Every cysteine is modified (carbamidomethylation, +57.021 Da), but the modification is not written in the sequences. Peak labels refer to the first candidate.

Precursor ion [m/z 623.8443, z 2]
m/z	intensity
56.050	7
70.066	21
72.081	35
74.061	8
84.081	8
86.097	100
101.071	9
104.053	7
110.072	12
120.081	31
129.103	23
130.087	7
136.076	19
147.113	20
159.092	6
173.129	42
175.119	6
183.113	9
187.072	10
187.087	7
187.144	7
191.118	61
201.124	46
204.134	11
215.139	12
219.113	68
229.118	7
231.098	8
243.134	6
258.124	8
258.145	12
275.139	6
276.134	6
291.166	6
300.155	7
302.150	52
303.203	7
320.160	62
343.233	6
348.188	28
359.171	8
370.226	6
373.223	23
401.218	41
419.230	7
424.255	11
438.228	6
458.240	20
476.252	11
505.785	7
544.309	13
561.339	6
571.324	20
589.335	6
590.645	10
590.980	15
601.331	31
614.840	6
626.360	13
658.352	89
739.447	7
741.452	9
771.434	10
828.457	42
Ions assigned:
147.113: y1 +K
204.134: y2 +G
291.166: y3 +S
348.188: y4 +G
544.309: y6 +PV
601.331: y7 +G
658.352: y8 +G
771.434: y9 +I
828.457: y10 +G
219.113: b2 +AF
320.160: b3 +T
419.230: b4 +V
476.252: b5 +G
589.335: b6 +I
129.103: y1-H2O
130.087: y1-NH3
505.785: y12-H2O++
302.150: b3-H2O
401.218: b4-H2O
458.240: b5-H2O
571.324: b6-H2O
191.118: a2
561.339: a6
614.840: precursor-H2O++
173.129: int TV-CO
183.113: int TV-H2O
201.124: int TV
258.145: int TVG
70.066: immonium P
72.081: immonium V
74.061: immonium T
84.081: immonium K-NH3
86.097: immonium L/I
120.081: immonium F
Sequences that fit:
  AFTVGIGGPVGSGK - 99%
PTMs: none
Theoretical neutral mass: 1245.6717 Da
Cleavages seen: 11 of 13
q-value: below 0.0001
Protein match: Urease accessory protein 7 (URE7, J9VEN6)
Protein positions: 108-121
Taxon: Cryptococcus neoformans
Measured neutral mass: 1245.674 Da

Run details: Source organism: Cryptococcus neoformans VNI. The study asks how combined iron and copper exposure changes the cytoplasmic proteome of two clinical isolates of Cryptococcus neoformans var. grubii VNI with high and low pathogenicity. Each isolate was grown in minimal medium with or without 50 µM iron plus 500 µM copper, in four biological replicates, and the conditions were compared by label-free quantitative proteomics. Cells were broken by bead beating in lysis buffer and the cytoplasmic extract was cleaned on a concentrator gel. Proteins were reduced, alkylated and digested in-gel with trypsin. Label-free nanoLC-MS/MS was run on an EASY-nLC1000 with a Q Exactive HF. Recorded for this sample: strain: clinical isolate 2807 (VNI); material: cytoplasmic protein extract of yeast cells; medium: minimal medium. The peptides result from digestion with trypsin. Measured on Q Exactive HF.